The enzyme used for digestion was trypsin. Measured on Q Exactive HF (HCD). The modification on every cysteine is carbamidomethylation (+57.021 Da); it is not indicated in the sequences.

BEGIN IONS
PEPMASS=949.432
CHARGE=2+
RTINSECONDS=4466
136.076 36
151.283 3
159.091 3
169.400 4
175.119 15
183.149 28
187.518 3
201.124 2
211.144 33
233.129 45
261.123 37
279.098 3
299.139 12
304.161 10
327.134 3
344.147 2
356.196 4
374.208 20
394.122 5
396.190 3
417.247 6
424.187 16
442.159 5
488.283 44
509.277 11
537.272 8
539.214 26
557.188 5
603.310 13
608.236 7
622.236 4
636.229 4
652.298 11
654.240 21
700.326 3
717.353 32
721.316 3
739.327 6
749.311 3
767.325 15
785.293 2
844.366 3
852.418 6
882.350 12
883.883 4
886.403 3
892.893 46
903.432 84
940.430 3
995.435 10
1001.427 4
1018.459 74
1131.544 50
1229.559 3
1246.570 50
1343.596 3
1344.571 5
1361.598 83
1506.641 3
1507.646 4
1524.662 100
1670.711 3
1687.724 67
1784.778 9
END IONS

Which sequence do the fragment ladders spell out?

The precursor ion at m/z 949.432 carries charge 2+, so its neutral mass is 1896.849 Da.

The y-ion series, read from the C-terminus, with a start of 19.018 (water plus a proton):
y1 175.119: +156.101 = R
y2 304.161: +129.042 = E
y3 417.247: +113.086 = L/I
y4 488.283: +71.036 = A
y5 603.310: +115.027 = D
y6 717.353: +114.043 = N
y7 903.432: +186.079 = W
y8 1018.459: +115.027 = D
y9 1131.544: +113.085 = L/I
y10 1246.570: +115.026 = D
y11 1361.598: +115.028 = D
y12 1524.662: +163.064 = Y
y13 1687.724: +163.062 = Y
y14 1784.778: +97.054 = P
Whole peptide (MH+) minus the last y ion: 113.08 = L/I

b ions in order from the N-terminus, measured from a proton (1.007):
b2 211.144: +210.137 = a gap (could be L/I + P, in either order)
b3 374.208: +163.064 = Y
b4 537.272: +163.064 = Y
b5 652.298: +115.026 = D
b6 767.325: +115.027 = D
b8 995.435: +228.110 = a gap (could be D + L/I, or E + V, or M + P, in either order)

The matched peptide is LPYYDDLDWNDAIER, calculated mass 1896.853 Da. Caveat: nothing in these steps tells L from I.

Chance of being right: 99%
Identified fragments: 175.119: y1, 304.161: y2, 417.247: y3, 488.283: y4, 603.310: y5, 717.353: y6, 903.432: y7, 1018.459: y8, 1131.544: y9, 1246.570: y10, 1361.598: y11, 1524.662: y12, 1687.724: y13, 844.366: y13++, 1784.778: y14, 892.893: y14++, 211.144: b2, 374.208: b3, 537.272: b4, 652.298: b5, 767.325: b6, 995.435: b8, 700.326: y6-NH3, 886.403: y7-NH3, 1001.427: y8-NH3, 1343.596: y11-H2O, 1344.571: y11-NH3, 1506.641: y12-H2O, 1507.646: y12-NH3, 1670.711: y13-NH3, 883.883: y14-H2O++, 356.196: b3-H2O, 749.311: b6-H2O, 183.149: a2, 509.277: a4, 739.327: a6, 940.430: precursor-H2O++, 233.129: int. PY-CO, 261.123: int. PY, 279.098: int. YD, 299.139: int. YY-CO, 327.134: int. YY, 344.147: int. DDL, 394.122: int. YDD, 424.187: int. PYY, 442.159: int. YYD, 539.214: int. PYYD, 557.188: int. YYDD, 654.240: int. PYYDD, 136.076: Imm-Y, 159.091: Imm-W